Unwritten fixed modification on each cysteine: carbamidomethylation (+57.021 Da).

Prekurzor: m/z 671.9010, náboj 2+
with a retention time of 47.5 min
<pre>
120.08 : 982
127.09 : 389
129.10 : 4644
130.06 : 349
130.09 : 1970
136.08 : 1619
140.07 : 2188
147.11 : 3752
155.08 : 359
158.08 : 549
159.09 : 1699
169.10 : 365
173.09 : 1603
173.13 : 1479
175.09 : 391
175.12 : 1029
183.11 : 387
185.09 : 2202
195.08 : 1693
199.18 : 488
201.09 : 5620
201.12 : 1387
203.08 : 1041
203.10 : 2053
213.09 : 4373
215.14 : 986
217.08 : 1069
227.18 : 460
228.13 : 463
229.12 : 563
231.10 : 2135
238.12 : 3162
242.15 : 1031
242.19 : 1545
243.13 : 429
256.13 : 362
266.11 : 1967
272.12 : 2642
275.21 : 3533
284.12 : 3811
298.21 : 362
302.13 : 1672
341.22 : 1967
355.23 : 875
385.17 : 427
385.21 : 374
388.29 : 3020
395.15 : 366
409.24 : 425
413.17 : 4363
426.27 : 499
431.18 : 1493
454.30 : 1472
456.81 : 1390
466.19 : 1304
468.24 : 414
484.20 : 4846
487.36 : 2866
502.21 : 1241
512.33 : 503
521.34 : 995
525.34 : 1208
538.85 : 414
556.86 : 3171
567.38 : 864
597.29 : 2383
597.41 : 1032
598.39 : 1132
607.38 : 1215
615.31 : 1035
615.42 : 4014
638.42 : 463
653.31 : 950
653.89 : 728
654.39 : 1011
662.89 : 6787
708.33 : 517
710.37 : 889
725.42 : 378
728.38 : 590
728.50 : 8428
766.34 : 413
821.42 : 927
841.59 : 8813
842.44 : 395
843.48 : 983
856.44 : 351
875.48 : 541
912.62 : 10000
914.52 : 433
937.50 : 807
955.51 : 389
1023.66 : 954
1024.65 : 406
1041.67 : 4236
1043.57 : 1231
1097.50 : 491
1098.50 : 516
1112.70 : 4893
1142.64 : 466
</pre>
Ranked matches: {"ETAEALLQVLKK": "near certain, 99%"}
Formula: C60H107N15O19
Calculated monoisotopic mass: 1341.7868 Da
Backbone bonds with an ion: 11 of 11
Neutral mass: 1341.787 Da
Order taken from the database: none
Identified fragments:
y1-18: 129.10
y1-17: 130.09
y1: 147.11
int. TA-18: 155.08
int. TA: 173.09
int. LL-28: 199.18
int. AE: 201.09
a2: 203.10
b2-18: 213.09
int. LL: 227.18
int. QV: 228.13
b2: 231.10
int. LQ: 242.15
int. LK: 242.19
int. AEA: 272.12
y2: 275.21
b3-18: 284.12
int. ALL: 298.21
b3: 302.13
int. LQV: 341.22
int. LLQ: 355.23
y3: 388.29
b4-18: 413.17
b4: 431.18
int. LLQV: 454.30
y8(2+): 456.81
b5-18: 484.20
y4: 487.36
b5: 502.21
y9-18(2+): 512.33
y9(2+): 521.34
y10(2+): 556.86
b6-18: 597.29
y5-17: 598.39
y11(2+): 607.38
y5: 615.42
p-18(2+): 662.89
b7-18: 710.37
b7: 728.38
y6: 728.50
y7: 841.59
b8: 856.44
y8: 912.62
b9-18: 937.50
b9: 955.51
y9-18: 1023.66
y9-17: 1024.65
y9: 1041.67
y10: 1112.70

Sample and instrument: This sample is of Homo sapiens origin. The proteins were cleaved with trypsin. Precursors were fragmented using HCD.